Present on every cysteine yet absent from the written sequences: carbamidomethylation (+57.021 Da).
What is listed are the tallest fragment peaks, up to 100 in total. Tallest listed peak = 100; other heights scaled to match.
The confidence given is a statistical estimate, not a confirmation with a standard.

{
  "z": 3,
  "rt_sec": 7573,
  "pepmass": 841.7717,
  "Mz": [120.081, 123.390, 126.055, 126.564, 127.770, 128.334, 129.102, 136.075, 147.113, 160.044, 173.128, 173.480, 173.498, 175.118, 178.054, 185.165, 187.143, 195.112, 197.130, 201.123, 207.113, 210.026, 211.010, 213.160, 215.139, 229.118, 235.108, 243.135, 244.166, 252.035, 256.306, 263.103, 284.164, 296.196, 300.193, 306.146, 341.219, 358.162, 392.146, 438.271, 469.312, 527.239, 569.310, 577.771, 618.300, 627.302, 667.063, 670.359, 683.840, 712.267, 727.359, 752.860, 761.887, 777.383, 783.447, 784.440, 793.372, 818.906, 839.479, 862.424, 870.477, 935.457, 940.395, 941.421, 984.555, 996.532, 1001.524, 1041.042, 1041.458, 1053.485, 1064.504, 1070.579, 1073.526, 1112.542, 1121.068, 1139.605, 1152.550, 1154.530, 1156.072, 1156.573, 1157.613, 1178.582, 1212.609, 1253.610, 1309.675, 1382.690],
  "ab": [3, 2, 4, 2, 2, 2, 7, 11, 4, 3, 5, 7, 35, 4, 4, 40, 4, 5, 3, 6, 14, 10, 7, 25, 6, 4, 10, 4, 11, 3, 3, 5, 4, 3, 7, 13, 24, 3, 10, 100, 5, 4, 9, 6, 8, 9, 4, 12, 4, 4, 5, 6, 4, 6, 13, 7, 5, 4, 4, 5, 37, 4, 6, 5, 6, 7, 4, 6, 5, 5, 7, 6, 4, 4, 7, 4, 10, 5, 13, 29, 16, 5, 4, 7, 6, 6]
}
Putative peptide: LVACAQSGHEVTLSSLSLTMPPPK - confident, 99%
Formula: C109H183N29O35S2 | Bond coverage: 14 of 23 | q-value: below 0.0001 | Organism: Mus musculus | Observed mass: 2522.293 Da
Interpreted peaks:
mz,ion
129.102,y1-H2O
147.113,y1
173.128,int VT-CO
185.165,a2
187.143,int TL-CO
195.112,int PP
197.130,int TL-H2O
201.123,int VT
213.160,b2
215.139,int TL
229.118,int EV
244.166,y2
341.219,y3
438.271,y4
527.239,b10++
569.310,y5
618.300,b12-H2O++
627.302,b12++
670.359,y6
683.840,b13++
727.359,b14++
783.447,y7
818.906,b16-NH3++
862.424,b17-NH3++
870.477,y8
1053.485,b10
1070.579,y10
1139.605,y11-H2O
1152.550,b11
1156.072,y22++
1156.573,y22++ isotope
1157.613,y11
1253.610,b12

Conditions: This one is from Mus musculus. The study asks why tumor-associated macrophages cross-present antigens poorly, linking this to hyperactive lysosomal cysteine protease activity, and tests a lysosome-targeted DNA nanodevice (E64-DNA) that inhibits these proteases in mouse tumor models. Proteomics compared whole-cell lysates of M1 and M2 bone marrow-derived macrophages and sorted M1-like and M2-like tumor-associated macrophages. The protease used was trypsin. Recorded with HCD fragmentation (instrument: Orbitrap Fusion Lumos).